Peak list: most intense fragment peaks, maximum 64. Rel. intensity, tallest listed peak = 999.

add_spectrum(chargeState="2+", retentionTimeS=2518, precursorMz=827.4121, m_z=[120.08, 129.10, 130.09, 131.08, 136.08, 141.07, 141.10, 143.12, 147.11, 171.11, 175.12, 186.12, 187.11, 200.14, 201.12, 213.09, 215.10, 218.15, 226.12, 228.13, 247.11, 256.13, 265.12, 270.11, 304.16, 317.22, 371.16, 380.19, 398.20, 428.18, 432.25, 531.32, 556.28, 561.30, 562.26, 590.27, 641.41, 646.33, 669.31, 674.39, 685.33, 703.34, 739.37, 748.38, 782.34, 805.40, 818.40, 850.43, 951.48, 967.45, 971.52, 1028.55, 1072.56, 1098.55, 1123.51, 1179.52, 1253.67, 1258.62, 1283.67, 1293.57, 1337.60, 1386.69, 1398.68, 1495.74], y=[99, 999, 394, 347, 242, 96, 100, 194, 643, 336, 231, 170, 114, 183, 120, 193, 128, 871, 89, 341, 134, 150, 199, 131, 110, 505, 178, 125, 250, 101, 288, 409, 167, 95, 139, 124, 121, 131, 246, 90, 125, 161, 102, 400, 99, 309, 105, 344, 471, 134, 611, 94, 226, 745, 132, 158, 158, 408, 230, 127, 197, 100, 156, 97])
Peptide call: (cam)-TPDGKFTGFDVDVAK
Probability: 85%
Mods: carbamidomethylation on the N-terminus; Elemental formula: C74H112N18O25; Precursor error: +3.0 ppm; Measured neutral mass: 1652.810 Da; Order taken from the database: G8-F9
Fragment annotation: y(1)-H2O = 129.10; y(2) = 218.15; y(10) = 1098.55; y(1) = 147.11; y(3) = 317.22; y(9) = 951.48; y(5) = 531.32; y(14)++ = 748.38; y(1)-NH3 = 130.09; a(1) = 131.08; y(8) = 850.43; a(2) = 228.13; internal VA = 171.11; y(4) = 432.25; internal PDGK = 398.20; b(12)++ = 669.31; y(12) = 1283.67; b(12) = 1337.60; internal VA-CO = 143.12; internal PD = 213.09; y(2)-H2O = 200.14; b(3) = 371.16; internal GK = 186.12; b(5) = 556.28; b(6) = 703.34; y(13) = 1398.68; b(2) = 256.13; b(10)++ = 562.26; b(10) = 1123.51; y(6) = 646.33; internal PDG = 270.11; internal DV = 215.10; b(6)-H2O = 685.33; y(2)-NH3 = 201.12; internal DV-CO = 187.11; prec-H2O++ = 818.40; y(14)-H2O++ = 739.37; b(4) = 428.18; immonium F = 120.08; y(14) = 1495.74

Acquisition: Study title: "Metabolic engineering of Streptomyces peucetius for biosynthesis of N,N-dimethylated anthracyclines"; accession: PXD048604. Sample source (organism): Streptomyces peucetius subsp. caesius. Protein cleavage by trypsin. Acquisition: HCD on Q Exactive HF.